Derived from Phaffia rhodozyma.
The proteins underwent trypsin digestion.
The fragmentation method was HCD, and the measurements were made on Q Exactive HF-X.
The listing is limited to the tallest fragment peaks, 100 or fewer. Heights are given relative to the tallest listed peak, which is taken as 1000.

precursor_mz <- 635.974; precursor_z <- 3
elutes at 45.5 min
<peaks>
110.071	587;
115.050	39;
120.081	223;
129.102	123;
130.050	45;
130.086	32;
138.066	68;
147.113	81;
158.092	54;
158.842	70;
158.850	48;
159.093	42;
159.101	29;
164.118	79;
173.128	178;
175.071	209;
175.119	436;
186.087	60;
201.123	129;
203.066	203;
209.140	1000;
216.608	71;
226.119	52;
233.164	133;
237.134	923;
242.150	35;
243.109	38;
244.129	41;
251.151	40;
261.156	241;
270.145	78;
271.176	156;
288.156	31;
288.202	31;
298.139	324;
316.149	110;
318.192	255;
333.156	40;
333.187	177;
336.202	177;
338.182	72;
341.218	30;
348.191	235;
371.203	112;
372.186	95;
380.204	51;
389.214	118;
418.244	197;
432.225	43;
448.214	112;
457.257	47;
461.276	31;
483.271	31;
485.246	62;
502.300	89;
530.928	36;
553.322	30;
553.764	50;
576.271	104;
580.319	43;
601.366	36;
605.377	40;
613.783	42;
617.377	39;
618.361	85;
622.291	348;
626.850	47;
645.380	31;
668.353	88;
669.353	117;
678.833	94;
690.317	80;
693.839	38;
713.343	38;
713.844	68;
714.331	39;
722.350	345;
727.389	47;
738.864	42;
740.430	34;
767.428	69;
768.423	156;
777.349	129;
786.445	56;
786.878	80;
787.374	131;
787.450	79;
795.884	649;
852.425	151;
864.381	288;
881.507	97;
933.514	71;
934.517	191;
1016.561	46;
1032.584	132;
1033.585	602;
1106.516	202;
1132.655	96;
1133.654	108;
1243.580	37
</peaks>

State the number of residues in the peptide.
It contains 16 residues.

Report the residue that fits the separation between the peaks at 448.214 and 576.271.
Observed difference: 128.057. Matching residue: glutamine (Q). Residue mass: 128.059.

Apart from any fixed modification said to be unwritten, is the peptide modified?
Yes, it has a diglycine remnant of ubiquitin on K8.

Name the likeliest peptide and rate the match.
DSLFSLHK(+114.04)SSNQDSAR
Match probability: 99%

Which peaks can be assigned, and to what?
175.119 [y1] | 333.187 [y3] | 448.214 [y4] | 576.271 [y5] | 690.317 [y6] | 777.349 [y7] | 864.381 [y8] | 1106.516 [y9] | 553.764 [y9++] | 1243.580 [y10] | 622.291 [y10++] | 678.833 [y11++] | 722.350 [y12++] | 795.884 [y13++] | 530.928 [y13+++] | 852.425 [y14++] | 203.066 [b2] | 316.149 [b3] | 158.092 [y1-NH3] | 613.783 [y10-NH3++] | 713.343 [y12-H2O++] | 786.878 [y13-H2O++] | 298.139 [b3-H2O] | 175.071 [a2] | 288.156 [a3] | 338.182 [int SLH] | 348.191 [int SLF] | 461.276 [int LFSL] | 580.319 [int SLHK(+114.04)] | 110.071 [imm H] | 120.081 [imm F] | 787.374 [y13-H2O++ isotope]
Probable co-eluting peptide: HVVFGQVIQNK/2 at m/z 634.86, with 147.113 [y1] | 237.134 [b2] | 261.156 [y2] | 336.202 [b3] | 389.214 [y3] | 483.271 [b4] | 502.300 [y4] | 601.366 [y5] | 668.353 [b6] | 786.445 [y7] | 933.514 [y8] | 1032.584 [y9]